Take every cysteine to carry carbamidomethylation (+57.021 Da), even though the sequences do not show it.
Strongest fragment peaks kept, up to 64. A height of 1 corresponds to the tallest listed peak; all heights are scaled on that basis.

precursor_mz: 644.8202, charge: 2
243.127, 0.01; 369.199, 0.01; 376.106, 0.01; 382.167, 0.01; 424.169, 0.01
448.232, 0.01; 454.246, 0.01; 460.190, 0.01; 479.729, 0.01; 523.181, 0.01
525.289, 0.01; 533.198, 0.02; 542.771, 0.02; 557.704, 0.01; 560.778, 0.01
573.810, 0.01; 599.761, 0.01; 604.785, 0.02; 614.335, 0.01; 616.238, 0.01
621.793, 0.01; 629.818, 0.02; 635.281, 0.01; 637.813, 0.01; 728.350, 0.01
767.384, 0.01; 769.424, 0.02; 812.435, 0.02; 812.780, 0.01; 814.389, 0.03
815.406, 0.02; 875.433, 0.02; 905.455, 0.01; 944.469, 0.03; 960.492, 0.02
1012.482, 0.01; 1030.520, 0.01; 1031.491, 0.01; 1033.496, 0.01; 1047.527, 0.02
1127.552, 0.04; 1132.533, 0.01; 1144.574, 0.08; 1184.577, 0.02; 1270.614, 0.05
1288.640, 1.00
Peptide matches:
1. SGPSMSSLRPNR (0.90)
Theoretical neutral mass: 1287.6354 Da
Precursor error: -7.4 ppm
Cleavages seen: 4 of 11
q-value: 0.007
Neutral mass: 1287.626 Da
Order not shown by the fragments: S1-G2, S6-R12
Peak annotations: 960.49: y8; 1047.53: y9; 1144.57: y10; 460.19: b5; 525.29: y4-NH3; 812.44: y7-NH3; 1030.52: y9-NH3; 1127.55: y10-NH3; 1184.58: y11-NH3; 616.24: b7-H2O; 1288.64: p

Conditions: organism=Mus musculus. Experimental condition: material: sperm from caudal epididymis; time: 8 weeks old; multiplexed genotypes: Tmem232 knockout and wild type. The digestion used trypsin. The mass spectrometer was timsTOF Pro. Fragment m/z values are singly charged equivalents where a charge could be assigned, and as recorded otherwise.